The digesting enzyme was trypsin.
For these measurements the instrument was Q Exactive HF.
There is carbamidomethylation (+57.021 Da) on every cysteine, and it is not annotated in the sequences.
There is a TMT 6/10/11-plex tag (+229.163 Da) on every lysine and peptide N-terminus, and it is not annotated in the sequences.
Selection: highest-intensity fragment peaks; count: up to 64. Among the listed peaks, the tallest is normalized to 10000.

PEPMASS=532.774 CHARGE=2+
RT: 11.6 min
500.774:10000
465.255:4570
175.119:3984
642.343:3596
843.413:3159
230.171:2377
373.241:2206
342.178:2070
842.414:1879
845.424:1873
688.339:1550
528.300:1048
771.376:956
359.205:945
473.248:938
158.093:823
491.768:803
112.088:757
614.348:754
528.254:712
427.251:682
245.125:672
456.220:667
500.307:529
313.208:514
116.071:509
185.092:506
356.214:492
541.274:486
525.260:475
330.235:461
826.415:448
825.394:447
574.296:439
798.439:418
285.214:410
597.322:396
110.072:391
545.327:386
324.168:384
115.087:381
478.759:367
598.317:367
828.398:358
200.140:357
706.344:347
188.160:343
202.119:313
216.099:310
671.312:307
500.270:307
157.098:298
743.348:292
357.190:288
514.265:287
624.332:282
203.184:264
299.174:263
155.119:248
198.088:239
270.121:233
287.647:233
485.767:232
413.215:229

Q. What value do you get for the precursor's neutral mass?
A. That works out to 1063.533 Da: (m/z − 1.00728) × 2.

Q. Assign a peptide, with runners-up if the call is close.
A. M[+15.9949]NTNPSR - 99%

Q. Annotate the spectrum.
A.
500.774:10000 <parent-CH4SO++>
465.255:4570 <unknown>
175.119:3984 <y1>
642.343:3596 <b4-CH4SO>
843.413:3159 <unknown>
230.171:2377 <cleaved tag>
373.241:2206 <unknown>
342.178:2070 <y3-NH3>
842.414:1879 <unknown>
845.424:1873 <unknown>
688.339:1550 <y6>
528.300:1048 <b3-CH4SO>
771.376:956 <unknown>
359.205:945 <y3>
473.248:938 <y4>
158.093:823 <y1-NH3>
491.768:803 <unknown>
112.088:757 <imm. R-NH3>
614.348:754 <unknown>
528.254:712 <unknown>
427.251:682 <b2-CH4SO>
245.125:672 <y2-NH3>
456.220:667 <y4-NH3>
500.307:529 <unknown>
313.208:514 <unknown>
116.071:509 <unknown>
185.092:506 <unknown>
356.214:492 <unknown>
541.274:486 <unknown>
525.260:475 <unknown>
330.235:461 <unknown>
826.415:448 <unknown>
825.394:447 <unknown>
574.296:439 <y5>
798.439:418 <unknown>
285.214:410 <unknown>
597.322:396 <unknown>
110.072:391 <unknown>
545.327:386 <unknown>
324.168:384 <unknown>
115.087:381 <unknown>
478.759:367 <unknown>
598.317:367 <unknown>
828.398:358 <unknown>
200.140:357 <unknown>
706.344:347 <b4>
188.160:343 <unknown>
202.119:313 <unknown>
216.099:310 <unknown>
671.312:307 <y6-NH3>
500.270:307 <unknown>
157.098:298 <unknown>
743.348:292 <unknown>
357.190:288 <unknown>
514.265:287 <unknown>
624.332:282 <unknown>
203.184:264 <unknown>
299.174:263 <unknown>
155.119:248 <unknown>
198.088:239 <unknown>
270.121:233 <unknown>
287.647:233 <unknown>
485.767:232 <unknown>
413.215:229 <unknown>

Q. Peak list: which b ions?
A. b4.

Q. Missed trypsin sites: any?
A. Count: 0.

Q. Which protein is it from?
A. Large ribosomal subunit protein uL13 (Rpl13a, P19253), residues 62 to 68; the same sequence is also encoded elsewhere (other genes: 1).

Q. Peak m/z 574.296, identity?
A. The peak at m/z 574.296 is assigned to y5, which represents the last 5 residues (TNPSR), charge 1+.